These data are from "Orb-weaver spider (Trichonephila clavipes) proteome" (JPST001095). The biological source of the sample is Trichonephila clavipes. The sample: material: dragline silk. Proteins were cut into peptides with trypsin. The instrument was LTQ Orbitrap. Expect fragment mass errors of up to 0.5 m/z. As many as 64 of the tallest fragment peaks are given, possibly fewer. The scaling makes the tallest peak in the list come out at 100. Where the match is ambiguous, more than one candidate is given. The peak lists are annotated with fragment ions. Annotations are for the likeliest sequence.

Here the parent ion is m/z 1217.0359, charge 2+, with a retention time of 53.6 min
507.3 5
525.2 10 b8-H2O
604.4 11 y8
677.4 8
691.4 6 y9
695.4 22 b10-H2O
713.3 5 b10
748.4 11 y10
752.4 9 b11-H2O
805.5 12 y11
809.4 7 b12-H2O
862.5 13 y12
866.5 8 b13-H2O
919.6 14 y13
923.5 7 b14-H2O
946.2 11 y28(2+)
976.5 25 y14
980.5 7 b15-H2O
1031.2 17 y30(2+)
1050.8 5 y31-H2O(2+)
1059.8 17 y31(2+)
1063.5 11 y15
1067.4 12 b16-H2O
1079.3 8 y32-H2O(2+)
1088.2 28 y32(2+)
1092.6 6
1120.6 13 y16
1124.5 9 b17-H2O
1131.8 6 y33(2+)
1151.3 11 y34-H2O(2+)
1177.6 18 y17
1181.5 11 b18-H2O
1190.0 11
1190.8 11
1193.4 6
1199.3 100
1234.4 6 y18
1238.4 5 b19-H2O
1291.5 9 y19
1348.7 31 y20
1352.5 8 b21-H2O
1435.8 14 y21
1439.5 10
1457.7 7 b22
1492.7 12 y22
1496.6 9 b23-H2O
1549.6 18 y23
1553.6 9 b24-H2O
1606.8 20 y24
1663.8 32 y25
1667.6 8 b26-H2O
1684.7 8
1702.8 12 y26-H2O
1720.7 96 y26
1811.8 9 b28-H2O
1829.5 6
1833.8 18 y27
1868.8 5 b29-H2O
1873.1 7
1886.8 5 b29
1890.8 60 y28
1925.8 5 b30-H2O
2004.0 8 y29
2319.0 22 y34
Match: GGGSGGGLGLGGGGGSGGGGGSGGGGGSGGGGGSGR
Match confidence: very high
PTMs: none | Mass error: +6.7 ppm | Explained intensity: 81% | Backbone bonds with an ion: 28 of 35 | Species: Trichonephila clavipes | Neutral mass: 2432.057 Da | Stretches of unproven order: G30-R36